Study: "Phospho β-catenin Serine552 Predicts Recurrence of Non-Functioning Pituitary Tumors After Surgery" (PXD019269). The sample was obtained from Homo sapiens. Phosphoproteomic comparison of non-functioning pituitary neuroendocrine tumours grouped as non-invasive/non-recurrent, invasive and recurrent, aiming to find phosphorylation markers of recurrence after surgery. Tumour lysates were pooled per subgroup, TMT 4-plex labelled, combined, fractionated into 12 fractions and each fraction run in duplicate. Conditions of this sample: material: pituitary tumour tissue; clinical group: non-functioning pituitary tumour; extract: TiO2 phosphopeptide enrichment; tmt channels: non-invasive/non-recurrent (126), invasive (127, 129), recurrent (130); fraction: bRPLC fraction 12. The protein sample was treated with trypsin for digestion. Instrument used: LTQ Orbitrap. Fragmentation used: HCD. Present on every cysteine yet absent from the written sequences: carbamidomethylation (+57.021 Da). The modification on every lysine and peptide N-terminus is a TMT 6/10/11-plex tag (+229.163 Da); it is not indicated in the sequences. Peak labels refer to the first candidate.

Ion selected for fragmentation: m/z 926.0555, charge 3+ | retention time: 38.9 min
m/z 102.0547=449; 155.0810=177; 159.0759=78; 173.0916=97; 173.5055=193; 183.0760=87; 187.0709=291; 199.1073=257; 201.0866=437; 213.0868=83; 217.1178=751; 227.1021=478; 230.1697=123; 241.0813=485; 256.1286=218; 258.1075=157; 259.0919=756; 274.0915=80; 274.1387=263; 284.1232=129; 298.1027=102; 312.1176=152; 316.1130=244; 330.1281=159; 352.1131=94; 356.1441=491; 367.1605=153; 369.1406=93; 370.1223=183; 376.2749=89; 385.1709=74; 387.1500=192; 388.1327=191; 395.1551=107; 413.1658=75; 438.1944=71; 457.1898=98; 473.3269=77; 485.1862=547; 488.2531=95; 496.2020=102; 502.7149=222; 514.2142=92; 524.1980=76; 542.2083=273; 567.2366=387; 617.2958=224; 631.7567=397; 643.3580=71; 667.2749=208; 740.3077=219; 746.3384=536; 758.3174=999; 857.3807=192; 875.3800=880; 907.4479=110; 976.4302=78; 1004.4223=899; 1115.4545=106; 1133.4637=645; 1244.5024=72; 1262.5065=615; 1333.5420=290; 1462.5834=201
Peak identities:
b_2 488.2531
b_3 617.2958
b_4 746.3384
b_5 875.3800
b_6 1004.4223
b_7 1133.4637
b_8 1262.5065
b_7-H2O 1115.4545
b_8-H2O 1244.5024
a_6 976.4302
internal EEA-H2O 312.1176
internal EEA 330.1281
internal EEE-H2O 370.1223
internal EEE 388.1327
Imm-E 102.0547
intact tag 230.1697
Candidates, best first:
1. EEEEEEEEEEASTEYGHQAHR (leaning)
Neutral mass: 2775.145 Da